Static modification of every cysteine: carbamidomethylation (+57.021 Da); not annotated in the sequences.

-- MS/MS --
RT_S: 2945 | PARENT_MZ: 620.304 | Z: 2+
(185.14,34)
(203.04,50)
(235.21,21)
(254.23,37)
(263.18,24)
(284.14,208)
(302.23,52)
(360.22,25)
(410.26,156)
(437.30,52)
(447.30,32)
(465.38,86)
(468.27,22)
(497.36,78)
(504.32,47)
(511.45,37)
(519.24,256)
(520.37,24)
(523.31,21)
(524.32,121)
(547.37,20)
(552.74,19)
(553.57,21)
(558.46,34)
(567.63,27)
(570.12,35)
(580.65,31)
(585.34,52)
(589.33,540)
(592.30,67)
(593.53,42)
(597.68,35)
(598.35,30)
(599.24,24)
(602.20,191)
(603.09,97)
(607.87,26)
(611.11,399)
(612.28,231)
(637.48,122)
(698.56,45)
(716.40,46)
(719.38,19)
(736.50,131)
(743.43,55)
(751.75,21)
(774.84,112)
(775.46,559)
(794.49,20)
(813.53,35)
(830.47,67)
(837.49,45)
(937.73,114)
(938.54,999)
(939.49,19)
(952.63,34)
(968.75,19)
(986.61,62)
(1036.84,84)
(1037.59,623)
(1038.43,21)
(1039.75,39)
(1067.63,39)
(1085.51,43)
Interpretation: TTVYYDQDVK(+8.01), 0.99
Mods: a heavy SILAC label on K10
Formula: C49[13C]6H82N10[15N]2O20
Explained intensity: 55%
Residues whose order the peaks leave open: Y5-D6, Q7-D8
Fragment assignments: {"254.23": "y(2)", "497.36": "y(4)", "775.46": "y(6)", "938.54": "y(7)", "1037.59": "y(8)", "519.24": "y(8)(2+)", "203.04": "b(2)", "302.23": "b(3)", "465.38": "b(4)", "743.43": "b(6)", "986.61": "b(8)", "1085.51": "b(9)", "185.14": "b(2)-H2O", "284.14": "b(3)-H2O", "447.30": "b(4)-H2O", "1067.63": "b(9)-H2O", "437.30": "a(4)", "611.11": "p-H2O(2+)", "939.49": "y(7) iso1", "1038.43": "y(8) iso1"}

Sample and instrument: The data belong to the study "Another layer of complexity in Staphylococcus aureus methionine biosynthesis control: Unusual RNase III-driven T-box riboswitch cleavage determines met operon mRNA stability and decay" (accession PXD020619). The biological source of the sample is Staphylococcus aureus subsp. aureus str. Newman. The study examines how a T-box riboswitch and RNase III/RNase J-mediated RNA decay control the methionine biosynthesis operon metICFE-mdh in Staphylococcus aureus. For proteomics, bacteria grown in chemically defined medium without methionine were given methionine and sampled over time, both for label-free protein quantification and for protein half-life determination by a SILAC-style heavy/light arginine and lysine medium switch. Protease for the digest: trypsin. Fragmentation = CID. Fragments were measured at unit resolution, so match them within 0.5 m/z.